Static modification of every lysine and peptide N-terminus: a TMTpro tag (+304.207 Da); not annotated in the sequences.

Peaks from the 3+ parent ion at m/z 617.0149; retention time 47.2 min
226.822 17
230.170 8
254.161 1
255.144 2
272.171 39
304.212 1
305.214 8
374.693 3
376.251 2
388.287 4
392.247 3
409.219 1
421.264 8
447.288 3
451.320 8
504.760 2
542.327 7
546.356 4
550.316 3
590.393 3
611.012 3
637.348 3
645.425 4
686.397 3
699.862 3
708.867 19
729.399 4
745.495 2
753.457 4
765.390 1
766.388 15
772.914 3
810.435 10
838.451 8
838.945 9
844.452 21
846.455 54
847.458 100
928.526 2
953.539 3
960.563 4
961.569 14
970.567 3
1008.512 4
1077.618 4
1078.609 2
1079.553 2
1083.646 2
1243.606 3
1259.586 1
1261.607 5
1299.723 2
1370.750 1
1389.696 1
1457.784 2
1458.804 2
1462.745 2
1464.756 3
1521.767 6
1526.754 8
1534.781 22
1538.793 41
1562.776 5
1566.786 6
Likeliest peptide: SSASEIEAYRK 99%
PTMs: only the fixed ones
Molecular formula: C68[13C]14H135N17[15N]4O26
Theoretical neutral mass: 1848.0238 Da
Cleavages seen: 10 of 10
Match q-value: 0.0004
From protein: Putative secreted protein (Bd0993, Q6MP71)
Residues: 383-393
Precursor neutral mass: 1848.023 Da
Order not fixed by the main ion series: none
Fragment matches: 304.212 = y2++, 305.214 = intact tag, 392.247 = b1, 421.264 = y4++, 451.320 = y1, 542.327 = y6++, 550.316 = b3, 590.393 = y2-NH3, 611.012 = prec-H2O+++, 637.348 = b4, 699.862 = b10++, 729.399 = y10++, 753.457 = y3-NH3, 766.388 = b5, 953.539 = y5-NH3, 970.567 = y5, 1008.512 = b7, 1079.553 = b8, 1083.646 = y6, 1299.723 = y8, 1370.750 = y9, 1457.784 = y10

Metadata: Sample species: Bdellovibrio bacteriovorus HD100. Protein digestion was performed with trypsin. Source instrument: Orbitrap Fusion Lumos.